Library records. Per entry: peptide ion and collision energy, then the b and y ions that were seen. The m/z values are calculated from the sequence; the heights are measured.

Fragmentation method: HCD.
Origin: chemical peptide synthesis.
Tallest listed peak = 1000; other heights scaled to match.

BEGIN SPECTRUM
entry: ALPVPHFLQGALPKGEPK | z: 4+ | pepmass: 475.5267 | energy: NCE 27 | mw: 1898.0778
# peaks
(147.113,19) y1|(185.128,187) b2|(219.131,5) y6^3|(244.166,227) y2
(328.192,53) y6^2|(384.734,5) y7^2|(428.915,8) y12^3|(448.764,15) y9^2
(474.602,64) y13^3|(506.952,1000) y14^3|(512.793,48) y10^2|(530.801,14) b10^2
(539.975,51) y15^3|(558.325,5) y5|(566.319,7) b11^2|(569.335,37) y11^2
(572.326,437) y16^3|(642.869,119) y12^2|(655.377,97) y6|(711.399,44) y13^2
(759.925,536) y14^2|(768.461,16) y7|(809.459,12) y15^2|(839.499,6) y8
(896.520,32) y9|(1024.579,8) y10|(1060.594,24) b10|(1137.663,9) y11
(1284.731,12) y12
END SPECTRUM

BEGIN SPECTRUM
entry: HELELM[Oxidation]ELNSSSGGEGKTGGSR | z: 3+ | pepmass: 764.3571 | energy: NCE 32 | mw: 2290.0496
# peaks
(175.119,248) y1|(267.109,1000) b2|(319.172,117) y3|(376.194,311) y4
(380.193,277) b3|(385.181,433) b6^2|(449.702,248) b7^2|(453.225,303) y10^2
(477.242,654) y5|(496.741,332) y11^2|(509.235,396) b4|(540.257,149) y12^2
(583.773,335) y13^2|(606.782,199) b10^2|(622.320,578) b5|(640.795,237) y14^2
(662.358,449) y7|(697.337,225) y15^2|(761.858,211) y16^2|(769.355,319) b6
(791.401,203) y8|(835.376,268) y17^2|(848.422,300) y9|(898.398,768) b7
(905.444,626) y10|(956.439,210) y19^2|(992.476,752) y11|(1011.482,303) b8
(1012.981,251) y20^2|(1079.508,429) y12|(1166.540,477) y13|(1280.583,450) y14
END SPECTRUM

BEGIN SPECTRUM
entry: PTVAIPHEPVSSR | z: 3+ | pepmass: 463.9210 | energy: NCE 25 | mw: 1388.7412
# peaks
(175.119,16) y1|(199.108,227) b2|(262.151,5) y2|(273.156,137) y5^2
(298.176,41) b3|(349.183,48) y3|(358.708,380) b7^2|(369.213,90) b4
(406.206,87) y7^2|(423.229,590) b8^2|(448.251,32) y4|(454.733,1000) y8^2
(471.756,19) b9^2|(482.297,98) b5|(511.275,118) y9^2|(545.304,990) y5
(546.793,224) y10^2|(579.350,83) b6|(596.328,553) y11^2|(646.852,538) y12^2
(674.347,230) y6|(716.409,30) b7|(811.406,65) y7|(845.452,21) b8
(908.458,432) y8|(1092.580,17) y10
END SPECTRUM

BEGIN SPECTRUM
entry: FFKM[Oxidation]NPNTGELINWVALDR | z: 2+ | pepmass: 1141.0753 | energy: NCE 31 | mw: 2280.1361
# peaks
(175.119,688) y1|(290.146,283) y2|(295.144,173) b2|(403.230,321) y3
(423.239,421) b3|(474.267,1000) y4|(570.274,439) b4|(573.336,467) y5
(684.317,662) b5|(759.415,335) y6|(781.370,39) b6|(799.420,220) y14^2
(873.458,842) y7|(895.413,55) b7|(986.542,411) y8|(994.007,775) y17^2
(996.461,118) b8|(1067.541,152) y18^2|(1099.626,419) y9|(1182.525,52) b10
(1228.668,66) y10|(1285.690,741) y11|(1295.609,65) b11|(1386.738,242) y12
(1408.693,62) b12|(1500.781,155) y13|(1597.833,995) y14|(1711.876,236) y15
(1858.912,45) y16
END SPECTRUM

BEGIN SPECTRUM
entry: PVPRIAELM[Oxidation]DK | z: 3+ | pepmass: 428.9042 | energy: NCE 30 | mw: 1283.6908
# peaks
(147.113,101) y1|(197.128,114) b2|(225.645,5) b4^2|(262.140,96) y2
(382.227,15) b7^2|(409.175,22) y3|(496.266,5) y8^2|(522.259,32) y4
(544.792,1000) y9^2|(594.326,138) y10^2|(651.302,9) y5|(722.339,10) y6
(763.446,66) b7|(835.423,17) y7|(876.530,5) b8
END SPECTRUM

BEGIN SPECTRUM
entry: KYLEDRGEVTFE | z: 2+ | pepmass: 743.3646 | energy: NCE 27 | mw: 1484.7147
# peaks
(148.060,170) y1|(292.166,202) b2|(295.129,676) y2|(396.177,184) y3
(405.250,89) b3|(495.245,40) y4|(496.246,112) b8^2|(534.292,63) b4
(545.780,367) b9^2|(596.304,914) b10^2|(649.319,85) b5|(669.838,1000) b11^2
(805.420,38) b6|(837.410,141) y7|(862.442,24) b7|(952.437,205) y8
(991.484,184) b8|(1081.480,260) y9|(1090.553,395) b9|(1191.600,315) b10
(1194.564,728) y10|(1338.669,47) b11|(1357.627,457) y11
END SPECTRUM